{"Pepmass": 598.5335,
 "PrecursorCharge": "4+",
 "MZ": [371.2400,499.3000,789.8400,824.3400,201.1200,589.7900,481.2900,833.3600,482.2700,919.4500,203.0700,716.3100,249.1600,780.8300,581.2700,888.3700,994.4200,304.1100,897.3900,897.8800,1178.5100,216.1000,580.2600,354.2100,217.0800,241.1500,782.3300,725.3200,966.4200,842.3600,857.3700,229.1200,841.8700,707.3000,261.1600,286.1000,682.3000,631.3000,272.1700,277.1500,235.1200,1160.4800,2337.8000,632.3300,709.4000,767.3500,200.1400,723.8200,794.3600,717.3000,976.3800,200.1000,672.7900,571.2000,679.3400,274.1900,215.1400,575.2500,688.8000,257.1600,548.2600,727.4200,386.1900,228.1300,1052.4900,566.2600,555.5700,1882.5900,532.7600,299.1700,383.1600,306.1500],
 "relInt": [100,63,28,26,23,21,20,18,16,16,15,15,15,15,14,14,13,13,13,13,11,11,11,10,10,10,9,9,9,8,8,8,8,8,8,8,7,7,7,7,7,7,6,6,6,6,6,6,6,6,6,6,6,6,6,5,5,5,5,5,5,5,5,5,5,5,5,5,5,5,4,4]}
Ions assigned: 274.19: y2; 371.24: y3; 499.30: y4; 203.07: b2; 304.11: b3; 857.37: b8; 994.42: b9; 1178.51: b11; 725.32: b14(2+); 789.84: b15(2+); 833.36: b16(2+); 897.39: b17(2+); 257.16: y2-17; 354.21: y3-17; 481.29: y4-18; 482.27: y4-17; 709.40: y6-17; 286.10: b3-18; 1160.48: b11-18; 672.79: b13-18(2+); 716.31: b14-18(2+); 780.83: b15-18(2+); 824.34: b16-18(2+); 888.37: b17-18(2+); 215.14: internal TL; 216.10: internal SQ; 235.12: internal HP
ID: SDTSDTLHHPSPSSESQVQPVR (99%)
Mods: none; Formula: C98H155N31O39; Theoretical neutral mass: 2390.1098 Da; Intensity explained: 57%; Bonds covered: 12 of 21; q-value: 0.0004; Protein's organism: Rattus norvegicus; Cleavage: one end was not made by the enzyme; Order taken from the database: S1-D2, S4-H8, P10-S11, P12-S14, V21-R22

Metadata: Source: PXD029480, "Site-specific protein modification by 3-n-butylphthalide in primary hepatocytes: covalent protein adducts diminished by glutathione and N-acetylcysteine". Sample species: Rattus norvegicus. Proteins were digested with trypsin. MS used: Q Exactive HF-X.